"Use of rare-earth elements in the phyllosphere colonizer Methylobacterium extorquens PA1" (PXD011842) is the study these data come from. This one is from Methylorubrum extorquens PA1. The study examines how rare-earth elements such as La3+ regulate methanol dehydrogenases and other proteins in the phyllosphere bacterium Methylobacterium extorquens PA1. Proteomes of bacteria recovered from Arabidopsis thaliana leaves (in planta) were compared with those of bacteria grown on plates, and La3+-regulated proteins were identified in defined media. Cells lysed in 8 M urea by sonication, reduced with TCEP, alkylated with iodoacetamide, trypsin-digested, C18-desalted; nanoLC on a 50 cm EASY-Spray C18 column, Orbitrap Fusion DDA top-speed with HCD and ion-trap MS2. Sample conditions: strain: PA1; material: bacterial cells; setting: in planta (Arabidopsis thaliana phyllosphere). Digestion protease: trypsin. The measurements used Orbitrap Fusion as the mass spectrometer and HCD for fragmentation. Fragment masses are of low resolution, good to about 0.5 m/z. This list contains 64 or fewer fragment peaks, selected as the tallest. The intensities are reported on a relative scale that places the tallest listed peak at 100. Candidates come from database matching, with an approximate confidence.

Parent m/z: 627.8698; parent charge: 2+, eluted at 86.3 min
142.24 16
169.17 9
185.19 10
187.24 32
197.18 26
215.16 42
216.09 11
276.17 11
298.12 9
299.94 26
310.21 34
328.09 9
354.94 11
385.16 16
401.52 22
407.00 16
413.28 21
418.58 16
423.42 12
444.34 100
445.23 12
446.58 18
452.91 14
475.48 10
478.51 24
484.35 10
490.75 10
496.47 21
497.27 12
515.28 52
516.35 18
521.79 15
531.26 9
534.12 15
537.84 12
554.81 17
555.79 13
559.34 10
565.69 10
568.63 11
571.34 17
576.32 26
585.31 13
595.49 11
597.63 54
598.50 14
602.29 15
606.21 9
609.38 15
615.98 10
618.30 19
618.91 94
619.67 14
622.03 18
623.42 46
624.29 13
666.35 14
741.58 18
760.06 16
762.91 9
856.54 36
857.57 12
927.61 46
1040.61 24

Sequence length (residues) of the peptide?
The peptide has 12 residues.

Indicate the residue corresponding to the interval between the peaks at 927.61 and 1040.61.
A difference of 113.00 is observed; it matches leucine or isoleucine (L/I), residue mass 113.08.

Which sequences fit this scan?
LTLADLIAPAEK - high

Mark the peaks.
y2 at 276.17; y4 at 444.34; y5 at 515.28; y7 at 741.58; y8 at 856.54; y9 at 927.61; y10 at 1040.61; y11^2 at 571.34; b2 at 215.16; b2-H2O at 197.18; b3-H2O at 310.21; b6-H2O at 609.38; a2 at 187.24; precursor-H2O^2 at 618.91; y4 M+1 at 445.23; y5 M+1 at 516.35; y8 M+1 at 857.57

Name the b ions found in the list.
b2.